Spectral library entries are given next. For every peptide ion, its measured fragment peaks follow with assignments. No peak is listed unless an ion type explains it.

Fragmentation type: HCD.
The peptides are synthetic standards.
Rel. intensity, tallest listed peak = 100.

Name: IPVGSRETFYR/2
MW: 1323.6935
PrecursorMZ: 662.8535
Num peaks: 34
112.087 4 imm(R-NH3)
120.081 5 imm(F)
136.076 11 imm(Y)
158.093 4 y1-NH3
169.134 18 internal PV-CO
175.119 52 y1
183.149 10 a2
197.129 10 internal PV
211.144 16 b2
310.212 3 b3
321.157 5 y2-NH3
338.184 4 y2
485.249 3 y3
508.251 7 y8++
549.272 10 y9-NH3++
557.785 4 y9++
586.299 14 y4
597.307 5 y10-H2O++
597.799 77 y10-NH3++
606.312 53 y10++
610.367 3 b6
653.850 66 p-H2O++
654.345 100 p-NH3++
711.415 3 a7
715.340 8 y5
739.409 8 b7
840.454 3 b8
941.456 5 y7-NH3
998.466 41 y8-NH3
1097.537 28 y9-NH3
1114.567 3 y9
1122.600 13 a10
1150.584 20 b10
1194.586 15 y10-NH3
ID confidence: confident, 99%

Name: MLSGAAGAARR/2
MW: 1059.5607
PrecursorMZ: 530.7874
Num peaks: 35
112.087 7 imm(R-NH3)
145.061 2 internal SG
173.130 6 internal LS-CO
175.119 31 y1
201.123 3 internal LS
216.098 7 internal SGA
217.137 100 a2
245.132 22 b2
265.662 2 y5++
287.134 3 internal SGAA
301.181 6 y6++
329.181 2 internal LSGA
332.164 5 b3
336.698 3 y7++
365.210 7 y8++
371.176 2 b4-H2O
389.184 2 b4
399.720 3 y9-H2O++
402.256 2 y3
408.725 30 y9++
465.267 23 y10++
513.285 17 y5-NH3
521.782 14 p-H2O++
584.326 15 y6-NH3
601.352 11 y6
655.363 4 y7-NH3
672.389 4 y7
712.385 12 y8-NH3
729.413 11 y8
798.431 4 y9-H2O
799.417 42 y9-NH3
816.443 31 y9
886.456 8 b10
912.498 6 y10-NH3
929.527 4 y10
ID confidence: confident, 99%

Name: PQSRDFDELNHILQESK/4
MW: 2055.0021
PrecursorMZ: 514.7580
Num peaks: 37
110.071 100 imm(H)
120.081 9 imm(F)
129.102 33 y1-H2O
130.086 17 y1-NH3
147.113 20 y1
198.124 7 a2
216.135 8 y2-H2O
226.118 8 b2
234.145 34 y2
242.150 14 internal LQ
251.149 4 internal HI
252.110 4 internal NH
258.108 6 internal QE
292.644 5 b5++
345.178 16 y3-H2O
363.188 11 y3
365.194 4 internal LNH
371.192 5 internal LQE
423.690 11 b7++
427.740 4 y7++
447.205 7 b11+++
473.237 7 y4-H2O
474.220 17 y4-NH3
488.213 18 b8++
491.244 8 y4
544.754 8 b9++
593.261 5 b10-NH3++
601.775 12 b10++
604.332 37 y5
661.795 8 b11-NH3++
670.305 19 b11++
717.416 12 y6
726.849 5 b12++
846.375 14 b7
975.419 21 b8
1088.492 15 b9
1202.546 22 b10
ID confidence: confident, 99%

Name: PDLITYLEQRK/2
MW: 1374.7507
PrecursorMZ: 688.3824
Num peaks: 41
129.102 4 y1-H2O
147.113 2 y1
185.092 5 a2
199.180 2 internal LI-CO
213.087 39 b2
227.175 2 internal LI
298.176 4 a3
303.214 3 y2
326.171 89 b3
411.260 24 a4
431.271 16 y3
439.255 25 b4
469.258 4 y7++
512.311 2 a5
522.292 8 b5-H2O
525.801 5 y8++
540.302 9 b5
560.315 19 y4
573.338 2 y9-H2O++
582.343 42 y9++
615.329 8 b10++
639.857 14 y10++
656.366 2 y5-NH3
673.400 28 y5
675.373 2 a6
679.380 19 p-H2O++
679.877 24 p-H2O++ M+1
685.356 8 b6-H2O
703.366 9 b6
816.451 3 b7
819.437 2 y6-NH3
836.463 39 y6
919.500 3 y7-H2O
920.491 5 y7-NH3
937.511 100 y7
945.487 3 b8
1033.565 2 y8-NH3
1050.595 29 y8
1163.679 10 y9
1229.642 2 b10
1278.708 7 y10
ID confidence: confident, 99%